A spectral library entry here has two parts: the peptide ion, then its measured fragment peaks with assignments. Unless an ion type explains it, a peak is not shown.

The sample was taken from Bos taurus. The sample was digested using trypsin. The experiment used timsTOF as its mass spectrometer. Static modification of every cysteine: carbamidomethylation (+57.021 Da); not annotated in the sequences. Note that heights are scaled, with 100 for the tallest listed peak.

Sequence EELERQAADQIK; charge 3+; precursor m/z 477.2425
243.136|16 <y4-H2O 2+>
244.092|20 <internal DQ>
371.227|46 <y3-NH3>
456.748|12 <y8-NH3 2+>
486.253|20 <y4-NH3>
503.279|39 <y4>
520.772|42 <y9-H2O 2+>
521.267|33 <y9-NH3 2+>
527.293|11 <internal LERQ>
529.776|23 <y9 2+>
574.312|53 <y5>
577.808|22 <y10-NH3 2+>
586.321|100 <y10 2+>
639.300|10 <b5-H2O>
642.328|11 <y11-NH3 2+>
645.350|28 <y6>
657.310|10 <b5>
756.387|20 <y7-NH3>
767.362|51 <b6-H2O>
773.409|14 <y7>
838.396|10 <b7-H2O>
929.503|71 <y8>
1041.538|10 <y9-NH3>
1042.488|11 <b9>
1300.675|36 <y11>
How sure: near certain